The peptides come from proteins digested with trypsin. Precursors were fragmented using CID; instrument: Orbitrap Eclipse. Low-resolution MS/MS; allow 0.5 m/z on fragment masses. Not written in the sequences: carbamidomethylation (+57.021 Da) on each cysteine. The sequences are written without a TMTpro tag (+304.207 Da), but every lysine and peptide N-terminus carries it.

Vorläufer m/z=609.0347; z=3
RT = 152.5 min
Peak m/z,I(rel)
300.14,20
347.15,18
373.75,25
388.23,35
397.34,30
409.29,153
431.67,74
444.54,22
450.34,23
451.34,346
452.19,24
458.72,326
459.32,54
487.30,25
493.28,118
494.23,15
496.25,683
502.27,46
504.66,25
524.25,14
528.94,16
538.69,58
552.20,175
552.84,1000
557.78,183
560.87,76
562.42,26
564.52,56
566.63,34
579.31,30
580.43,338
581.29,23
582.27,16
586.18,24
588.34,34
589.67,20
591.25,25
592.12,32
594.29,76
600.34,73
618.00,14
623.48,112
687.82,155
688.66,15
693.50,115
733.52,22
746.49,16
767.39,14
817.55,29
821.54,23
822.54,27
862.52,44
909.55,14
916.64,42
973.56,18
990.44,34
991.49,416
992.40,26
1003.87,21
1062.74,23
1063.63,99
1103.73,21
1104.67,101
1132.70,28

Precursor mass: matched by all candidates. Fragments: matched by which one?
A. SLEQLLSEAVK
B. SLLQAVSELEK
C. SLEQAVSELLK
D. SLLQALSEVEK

B, peptide SLLQAVSELEK. For the b and y ions, the match counts are 2 for A, 13 for B, 4 for C and 6 for D.

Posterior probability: 99%
Fragment matches: 409.29 b5(2+), 451.34 y1, 452.19 y1+i, 458.72 b6(2+), 487.30 b2-18, 493.28 b7-18(2+), 557.78 b8-18(2+), 562.42 y2-18, 580.43 y2, 581.29 y2+i, 623.48 b9(2+), 687.82 b10(2+), 693.50 y3, 746.49 b4, 817.55 b5, 822.54 y4, 909.55 y5, 916.64 b6, 1104.67 a8, 1132.70 b8